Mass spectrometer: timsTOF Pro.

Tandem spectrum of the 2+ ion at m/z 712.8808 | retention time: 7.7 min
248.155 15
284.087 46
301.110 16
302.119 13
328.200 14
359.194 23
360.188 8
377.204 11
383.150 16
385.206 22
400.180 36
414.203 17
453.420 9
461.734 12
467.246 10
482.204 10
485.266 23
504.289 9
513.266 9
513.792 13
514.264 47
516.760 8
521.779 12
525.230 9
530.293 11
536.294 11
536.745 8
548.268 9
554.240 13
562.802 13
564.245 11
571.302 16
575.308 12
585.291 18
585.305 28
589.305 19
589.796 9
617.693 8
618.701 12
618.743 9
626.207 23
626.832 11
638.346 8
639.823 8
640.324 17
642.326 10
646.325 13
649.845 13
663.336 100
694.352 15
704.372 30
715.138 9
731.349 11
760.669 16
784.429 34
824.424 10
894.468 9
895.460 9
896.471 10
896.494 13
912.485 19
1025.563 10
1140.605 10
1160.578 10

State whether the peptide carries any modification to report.
No modification to report.

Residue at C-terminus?
K (lysine).

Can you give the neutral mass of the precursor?
Taking the proton mass 1.00728 off the m/z and then multiplying by 2 gives 1423.747 Da.

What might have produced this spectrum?
VGQDIQAKAHETK, high

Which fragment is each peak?
int. QAK: 328.200
y3-H2O: 359.194
y3: 377.204
b4-NH3: 383.150
b4: 400.180
y9-H2O²⁺: 504.289
b5: 513.266
y4: 514.264
y5: 585.305
b11²⁺: 589.305
b12²⁺: 639.823
y12²⁺: 663.336
b7-H2O: 694.352
p-NH3²⁺: 704.372
y7: 784.429
b9-NH3: 894.468
y8-NH3: 895.460
y8-NH3+i: 896.471
y8: 912.485
y9: 1025.563
y10: 1140.605
b11-NH3: 1160.578

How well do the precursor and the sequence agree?
The computed m/z is 712.8782; the error is therefore +3.6 ppm.

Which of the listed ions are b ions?
b4, b5, b11 and b12.

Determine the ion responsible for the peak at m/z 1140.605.
The ion at m/z 1140.605 is y10, corresponding to the last 10 residues (DIQAKAHETK), charge 1+.